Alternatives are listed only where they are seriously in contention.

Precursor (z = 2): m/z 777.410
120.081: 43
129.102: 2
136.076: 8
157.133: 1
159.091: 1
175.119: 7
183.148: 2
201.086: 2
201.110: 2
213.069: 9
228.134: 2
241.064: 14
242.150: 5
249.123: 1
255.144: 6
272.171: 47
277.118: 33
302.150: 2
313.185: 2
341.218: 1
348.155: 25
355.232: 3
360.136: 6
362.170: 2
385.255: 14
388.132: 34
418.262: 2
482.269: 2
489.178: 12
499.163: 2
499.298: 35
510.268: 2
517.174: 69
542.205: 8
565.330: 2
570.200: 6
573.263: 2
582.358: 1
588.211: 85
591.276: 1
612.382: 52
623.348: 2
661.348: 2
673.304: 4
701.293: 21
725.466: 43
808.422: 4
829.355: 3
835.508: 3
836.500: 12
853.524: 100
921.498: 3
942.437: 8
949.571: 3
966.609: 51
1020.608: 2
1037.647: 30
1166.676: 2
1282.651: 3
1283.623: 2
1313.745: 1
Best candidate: C(+39.99)PFEAIQIINLPR
Confidence: likely
Neutral mass: 1552.805 Da
Marked peaks:
- imm(F), 120.081
- y1, 175.119
- internal EA, 201.086
- a2, 213.069
- internal IN, 228.134
- b2, 241.064
- internal IQ, 242.150
- internal FE-CO, 249.123
- y2-NH3, 255.144
- y2, 272.171
- internal FE, 277.118
- internal AIQ, 313.185
- internal IIN, 341.218
- internal FEA, 348.155
- internal IQI, 355.232
- a3, 360.136
- y3, 385.255
- b3, 388.132
- y4-NH3, 482.269
- a4, 489.178
- b4-H2O, 499.163
- y4, 499.298
- b4, 517.174
- b5-H2O, 570.200
- b5, 588.211
- y5, 612.382
- a6, 673.304
- b6, 701.293
- y6, 725.466
- b7, 829.355
- y7-NH3, 836.500
- y7, 853.524
- b8, 942.437
- y8, 966.609
- y9, 1037.647
- b11, 1282.651
- y11, 1313.745

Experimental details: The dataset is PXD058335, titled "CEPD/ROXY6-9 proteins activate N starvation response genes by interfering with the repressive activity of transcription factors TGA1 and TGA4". The sample analysed here came from Arabidopsis thaliana. Sample conditions: strain: Col-0; material: root; treatment: biotin 150 µM, 1 h; extract: streptavidin pull-down of biotinylated proteins. Protein cleavage by trypsin. Recorded on Q Exactive HF. The peak lists were processed by MaxQuant, which moves fragments of known charge to their 1+ m/z.